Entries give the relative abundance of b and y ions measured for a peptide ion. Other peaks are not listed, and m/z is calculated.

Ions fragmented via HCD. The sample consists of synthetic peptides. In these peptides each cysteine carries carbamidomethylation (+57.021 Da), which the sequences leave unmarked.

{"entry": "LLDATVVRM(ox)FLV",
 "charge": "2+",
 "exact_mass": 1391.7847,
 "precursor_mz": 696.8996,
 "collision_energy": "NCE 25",
 "Mz": [118.086,227.175,231.170,342.202,378.239,413.239,434.766,490.784,508.284,514.287,525.274,581.818,583.816,613.356,638.360,640.358,681.375,712.424,780.444,868.525,879.512,980.560,1015.560,1051.597,1162.629,1166.624,1275.713,1279.708],
 "intensity": [7,80,40,64,5,25,3,1,77,20,24,100,2,19,47,5,52,9,71,13,46,54,22,26,64,94,7,4],
 "assignment": ["y(1)","b(2)","y(2)","b(3)","y(3)","b(4)","b(8)++","y(8)++","b(9)++","b(5)","y(4)","b(10)++","y(10)++","b(6)","b(11)++","y(11)++","y(5)","b(7)","y(6)","b(8)","y(7)","y(8)","b(9)","y(9)","b(10)","y(10)","b(11)","y(11)"]}

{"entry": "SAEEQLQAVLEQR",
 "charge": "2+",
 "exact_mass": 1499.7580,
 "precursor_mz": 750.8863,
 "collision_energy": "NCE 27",
 "Mz": [159.076,175.119,288.119,303.178,417.162,432.220,542.809,545.220,545.304,607.330,644.373,658.304,671.852,715.410,786.363,843.468,857.400,956.552,1069.552,1084.611,1198.595,1213.654,1342.696],
 "intensity": [17,8,22,23,20,41,5,20,69,3,42,25,3,73,10,100,17,61,5,31,1,12,2],
 "assignment": ["b(2)","y(1)","b(3)","y(2)","b(4)","y(3)","y(9)++","b(5)","y(4)","y(10)++","y(5)","b(6)","y(11)++","y(6)","b(7)","y(7)","b(8)","y(8)","b(10)","y(9)","b(11)","y(10)","y(11)"]}

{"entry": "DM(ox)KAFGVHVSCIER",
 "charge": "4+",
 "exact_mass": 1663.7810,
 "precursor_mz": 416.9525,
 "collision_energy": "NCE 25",
 "Mz": [175.119,263.070,289.142,304.162,363.511,391.165,401.869,417.246,425.549,450.721,451.713,462.202,468.247,500.256,501.247,517.259,528.766,544.763,577.276,602.301,624.779,637.819,664.308,763.377,765.360,900.436],
 "intensity": [16,4,2,74,1,2,2,100,1,13,17,7,8,4,5,10,37,10,9,15,11,2,19,10,2,2],
 "assignment": ["y(1)","b(2)","y(4)++","y(2)","b(10)+++","b(3)","y(10)+++","y(3)","y(11)+++","y(7)++","b(8)++","b(4)","y(12)+++","y(8)++","b(9)++","y(13)+++","y(9)++","b(10)++","y(4)","y(10)++","b(11)++","y(11)++","y(5)","y(6)","b(7)","y(7)"]}

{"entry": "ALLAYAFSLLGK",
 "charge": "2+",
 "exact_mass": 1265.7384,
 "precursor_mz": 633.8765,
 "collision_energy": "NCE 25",
 "Mz": [147.113,185.128,204.134,298.213,317.218,369.250,430.302,449.755,485.274,517.334,532.313,541.816,598.358,603.350,664.403,735.440,750.419,837.451,898.503,950.535,969.540,1063.619,1082.625],
 "intensity": [4,72,21,60,14,25,8,6,2,13,9,14,1,6,30,44,2,3,100,4,84,3,48],
 "assignment": ["y(1)","b(2)","y(2)","b(3)","y(3)","b(4)","y(4)","y(8)++","y(9)++","y(5)","b(5)","y(10)++","y(11)++","b(6)","y(6)","y(7)","b(7)","b(8)","y(8)","b(9)","y(9)","b(10)","y(10)"]}

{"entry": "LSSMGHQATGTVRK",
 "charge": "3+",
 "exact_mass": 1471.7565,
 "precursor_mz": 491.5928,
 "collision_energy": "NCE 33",
 "Mz": [147.113,201.123,252.169,280.679,288.155,303.214,331.203,366.722,402.282,430.751,499.281,503.330,527.791,560.352,593.311,613.276,636.828,661.399,663.833,680.344,732.436,812.372,860.495,997.554,1054.575,1185.616],
 "intensity": [1,18,1,1,1,2,1,1,2,1,17,3,26,14,16,2,72,16,1,100,26,1,26,2,4,1],
 "assignment": ["y(1)","b(2)","y(4)++","y(5)++","b(3)","y(2)","y(6)++","y(7)++","y(3)","y(8)++","y(9)++","y(4)","y(10)++","y(5)","y(11)++","b(6)","y(12)++","y(6)","b(13)++","y(13)++","y(7)","b(8)","y(8)","y(9)","y(10)","y(11)"]}

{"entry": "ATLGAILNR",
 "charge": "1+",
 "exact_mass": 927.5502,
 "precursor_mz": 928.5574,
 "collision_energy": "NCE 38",
 "Mz": [175.119,289.162,343.198,402.246,414.235],
 "intensity": [100,19,49,20,66],
 "assignment": ["y(1)","y(2)","b(4)","y(3)","b(5)"]}

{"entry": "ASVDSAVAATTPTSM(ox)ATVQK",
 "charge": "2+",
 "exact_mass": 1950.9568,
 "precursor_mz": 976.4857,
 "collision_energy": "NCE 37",
 "Mz": [147.113,159.076,258.145,275.171,373.172,374.240,460.204,475.287,531.241,546.325,630.309,693.360,780.392,897.451,978.492,1079.540,1180.588,1322.662],
 "intensity": [12,48,100,46,98,26,38,53,44,33,17,17,21,17,75,17,18,18],
 "assignment": ["y(1)","b(2)","b(3)","y(2)","b(4)","y(3)","b(5)","y(4)","b(6)","y(5)","b(7)","y(6)","y(7)","y(18)++","y(9)","y(10)","y(11)","y(13)"]}